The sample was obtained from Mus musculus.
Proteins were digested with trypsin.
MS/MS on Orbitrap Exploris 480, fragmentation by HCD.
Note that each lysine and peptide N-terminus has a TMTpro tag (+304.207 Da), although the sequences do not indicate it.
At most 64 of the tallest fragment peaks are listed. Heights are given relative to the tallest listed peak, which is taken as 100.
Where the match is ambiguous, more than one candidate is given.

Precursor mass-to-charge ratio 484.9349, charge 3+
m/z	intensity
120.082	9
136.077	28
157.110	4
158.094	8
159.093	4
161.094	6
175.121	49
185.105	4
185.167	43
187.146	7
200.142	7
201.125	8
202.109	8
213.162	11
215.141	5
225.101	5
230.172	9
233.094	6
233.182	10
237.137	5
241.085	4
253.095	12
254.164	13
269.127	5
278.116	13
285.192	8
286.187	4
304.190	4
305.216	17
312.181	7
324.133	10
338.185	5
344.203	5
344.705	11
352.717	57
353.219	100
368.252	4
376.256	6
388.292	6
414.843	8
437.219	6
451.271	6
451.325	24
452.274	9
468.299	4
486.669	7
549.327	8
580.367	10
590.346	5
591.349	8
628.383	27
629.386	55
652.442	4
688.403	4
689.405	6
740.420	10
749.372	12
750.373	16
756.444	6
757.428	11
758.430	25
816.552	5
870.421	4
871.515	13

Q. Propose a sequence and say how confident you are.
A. AEEDPRLYR
Certainty: 99%
Close rivals: none close

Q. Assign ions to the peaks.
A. 175.121 -> y(1), 338.185 -> y(2), 451.271 -> y(3), 304.190 -> y(4)++, 352.717 -> y(5)++, 376.256 -> b(1), 749.372 -> b(4), 157.110 -> y(1)-H2O, 158.094 -> y(1)-NH3, 590.346 -> y(4)-NH3, 344.203 -> y(5)-NH3++, 136.077 -> immonium Y, 305.216 -> whole tag

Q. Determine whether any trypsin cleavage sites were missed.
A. Missed cleavage count: 1; located after R6.